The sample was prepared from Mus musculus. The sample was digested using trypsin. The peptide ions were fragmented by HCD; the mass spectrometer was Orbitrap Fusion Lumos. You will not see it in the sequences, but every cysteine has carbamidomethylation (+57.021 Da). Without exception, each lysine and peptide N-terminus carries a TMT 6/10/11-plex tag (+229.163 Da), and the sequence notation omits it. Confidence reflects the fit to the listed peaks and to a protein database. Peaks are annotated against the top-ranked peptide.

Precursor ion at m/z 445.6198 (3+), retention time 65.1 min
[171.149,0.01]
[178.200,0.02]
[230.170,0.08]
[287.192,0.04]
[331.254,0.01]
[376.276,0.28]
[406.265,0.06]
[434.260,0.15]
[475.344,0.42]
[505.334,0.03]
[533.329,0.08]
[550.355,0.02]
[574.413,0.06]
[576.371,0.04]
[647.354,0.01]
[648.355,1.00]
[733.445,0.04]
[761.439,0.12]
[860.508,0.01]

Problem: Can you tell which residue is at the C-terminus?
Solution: The residue is lysine (K).

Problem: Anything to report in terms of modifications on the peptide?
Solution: None to report.

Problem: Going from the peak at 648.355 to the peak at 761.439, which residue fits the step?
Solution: The gap amounts to 113.084; the matching residue is leucine or isoleucine (L/I) at residue mass 113.084.

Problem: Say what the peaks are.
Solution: 376.28 (y1 +K), 475.34 (y2 +V), 574.41 (y3 +V), 287.19 (b1 +G), 434.26 (b2 +F), 533.33 (b3 +V), 648.36 (b4 +D), 761.44 (b5 +L), 860.51 (b6 +V), 406.27 (a2), 505.33 (a3), 733.45 (a5), 230.17 (cleaved tag)

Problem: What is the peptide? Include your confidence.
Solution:
- GFVDLVVK (prob. 99%)

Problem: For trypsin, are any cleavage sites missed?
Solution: No missed cleavages.

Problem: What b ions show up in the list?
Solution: b1, b2, b3, b4, b5 and b6.

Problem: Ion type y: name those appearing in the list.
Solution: y1, y2 and y3.